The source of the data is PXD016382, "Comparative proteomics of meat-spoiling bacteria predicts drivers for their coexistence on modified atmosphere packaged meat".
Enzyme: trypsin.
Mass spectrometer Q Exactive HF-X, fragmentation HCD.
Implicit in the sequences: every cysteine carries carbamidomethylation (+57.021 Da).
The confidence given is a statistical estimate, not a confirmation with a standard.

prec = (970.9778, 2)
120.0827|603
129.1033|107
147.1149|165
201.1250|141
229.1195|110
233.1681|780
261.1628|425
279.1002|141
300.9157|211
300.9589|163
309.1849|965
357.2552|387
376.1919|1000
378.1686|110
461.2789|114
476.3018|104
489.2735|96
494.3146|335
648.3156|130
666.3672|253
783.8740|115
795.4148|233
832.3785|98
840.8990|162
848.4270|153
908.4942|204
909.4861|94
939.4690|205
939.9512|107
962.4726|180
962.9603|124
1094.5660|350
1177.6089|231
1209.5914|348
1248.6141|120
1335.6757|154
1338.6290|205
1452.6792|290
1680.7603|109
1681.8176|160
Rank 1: FIDLNEDGEIEGDHPIK
Reliability: very high, 99%
Other possibilities: none in contention
PTMs: none
Elemental formula: C85H129N21O31
Share of listed intensity explained: 67%
Bonds covered: 12 of 16
Species: Carnobacterium divergens
Fragment matches: b3 376.1919; a2 233.1681; F immonium 120.0827; b2 261.1628; y3 357.2552; y10 1094.5660; y11 1209.5914; y4 494.3146; y13 1452.6792; y6 666.3672; y7 795.4148; y12 1338.6290; y8 908.4942; precursor-17^2 962.4726; y1 147.1149; y15^2 840.8990; int. ID-28 201.1250; a4 461.2789; int. ID 229.1195; y1-18 129.1033; y4-18 476.3018; b15-18^2 832.3785; b4 489.2735